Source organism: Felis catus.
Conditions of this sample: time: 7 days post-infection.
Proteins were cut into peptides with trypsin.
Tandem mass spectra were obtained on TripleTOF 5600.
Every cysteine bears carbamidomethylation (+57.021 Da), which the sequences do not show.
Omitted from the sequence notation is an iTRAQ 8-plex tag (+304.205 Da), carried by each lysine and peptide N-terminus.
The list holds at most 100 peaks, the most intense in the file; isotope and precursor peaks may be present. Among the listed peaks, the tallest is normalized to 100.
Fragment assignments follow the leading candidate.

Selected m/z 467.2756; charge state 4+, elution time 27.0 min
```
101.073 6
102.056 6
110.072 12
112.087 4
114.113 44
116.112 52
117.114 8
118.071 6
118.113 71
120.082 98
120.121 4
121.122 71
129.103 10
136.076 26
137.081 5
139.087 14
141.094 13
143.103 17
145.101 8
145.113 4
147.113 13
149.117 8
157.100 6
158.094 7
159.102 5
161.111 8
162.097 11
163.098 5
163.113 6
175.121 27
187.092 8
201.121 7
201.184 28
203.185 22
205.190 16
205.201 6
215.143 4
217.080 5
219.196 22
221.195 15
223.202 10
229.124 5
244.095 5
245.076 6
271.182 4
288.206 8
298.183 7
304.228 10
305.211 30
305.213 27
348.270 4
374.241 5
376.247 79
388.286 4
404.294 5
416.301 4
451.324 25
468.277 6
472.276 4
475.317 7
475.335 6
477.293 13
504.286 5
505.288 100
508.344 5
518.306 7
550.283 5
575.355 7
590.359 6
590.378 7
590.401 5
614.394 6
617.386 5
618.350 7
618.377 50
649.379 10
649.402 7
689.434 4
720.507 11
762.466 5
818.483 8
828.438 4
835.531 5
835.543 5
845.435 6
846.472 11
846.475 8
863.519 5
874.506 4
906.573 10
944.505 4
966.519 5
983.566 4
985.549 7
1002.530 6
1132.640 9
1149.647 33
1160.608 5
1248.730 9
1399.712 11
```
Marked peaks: 175.121 y1 +R | 288.206 y2 +L | 720.507 y3 +K | 835.531 y4 +D | 906.573 y5 +A | 518.306 y6^2 +E | 1149.647 y7 +N | 1248.730 y8 +V | 376.247 b1 +A | 505.288 b2 +E | 618.377 b3 +L | 158.094 y1-NH3 | 271.182 y2-NH3 | 1132.640 y7-NH3 | 477.293 a2 | 590.378 a3 | 102.056 imm E | 112.087 imm R-NH3 | 305.213 intact tag | 114.113 tag reporter | 116.112 tag reporter | 117.114 tag reporter | 118.113 tag reporter | 120.121 tag reporter | 121.122 tag reporter
Peptide: AELVNEADKLR
Reliability: 99%
Modifications: only the fixed ones
Elemental formula: C67[13C]14H140N22[15N]2O25
Calculated mass: 1865.0832 Da
Error: -5.3 ppm
Share of listed intensity explained: 48%
Source protein: Aminopeptidase N (ANPEP, P79171)
Protein positions: 820-830
Organism: Felis catus
Observed mass: 1865.073 Da
Order not fixed by the main ion series: none